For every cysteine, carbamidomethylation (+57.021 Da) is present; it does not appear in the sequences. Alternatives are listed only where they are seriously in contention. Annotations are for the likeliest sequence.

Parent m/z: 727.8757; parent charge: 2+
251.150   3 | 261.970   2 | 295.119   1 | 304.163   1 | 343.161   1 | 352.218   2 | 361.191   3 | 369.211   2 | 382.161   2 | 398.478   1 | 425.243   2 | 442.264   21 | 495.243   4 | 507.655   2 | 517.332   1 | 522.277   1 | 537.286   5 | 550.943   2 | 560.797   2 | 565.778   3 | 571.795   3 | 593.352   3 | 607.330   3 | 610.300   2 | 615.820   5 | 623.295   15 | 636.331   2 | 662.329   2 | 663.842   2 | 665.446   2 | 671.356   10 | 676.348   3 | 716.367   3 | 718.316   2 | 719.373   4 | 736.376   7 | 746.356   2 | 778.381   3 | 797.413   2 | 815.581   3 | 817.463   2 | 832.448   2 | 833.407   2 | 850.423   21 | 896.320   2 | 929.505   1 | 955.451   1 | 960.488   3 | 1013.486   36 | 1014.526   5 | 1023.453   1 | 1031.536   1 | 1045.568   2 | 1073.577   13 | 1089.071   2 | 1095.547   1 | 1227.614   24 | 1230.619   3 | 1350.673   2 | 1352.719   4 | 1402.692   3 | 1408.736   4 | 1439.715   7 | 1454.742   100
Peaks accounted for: y4 623.295, y5 +L 736.376, y6 +N 850.423, y7 +Y 1013.486, y8 +K(hib) 1227.614, b3 +NIK(hib) 442.264, b5 +YN 719.373, b6 +L 832.448, y6-NH3 833.407, y9-NH3++ 662.329, b3-NH3 425.243, precursor 1454.742, int. NLD 343.161
Best hit: NIK(hib)YNLDFWR
Estimated confidence: 0.90
Modified residues: hydroxyisobutyrylation on K3 | Bond coverage: 5 of 9 | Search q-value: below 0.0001 | Protein: GDP-L-fucose synthase (Gfus, P23591) | Residues: 79-88 | Protein's organism: Mus musculus | Precursor neutral mass: 1453.737 Da | Order not shown by the fragments: N1-I2, D7-R10

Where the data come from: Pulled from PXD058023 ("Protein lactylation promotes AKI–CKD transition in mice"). The biological source of the sample is Mus musculus. The study asks whether protein lactylation drives the transition from acute kidney injury to chronic kidney disease in mice. Severe and moderate ischemic AKI models (35 or 25 min bilateral renal ischemia) were compared, and the lactylome of kidney tissue was profiled over time after injury. Conditions of this sample: material: kidney. Protease for the digest: trypsin. Analysis was carried out on timsTOF Pro. These are deconvoluted peaks, so an ion of higher charge, the precursor included, can appear at its 1+ m/z.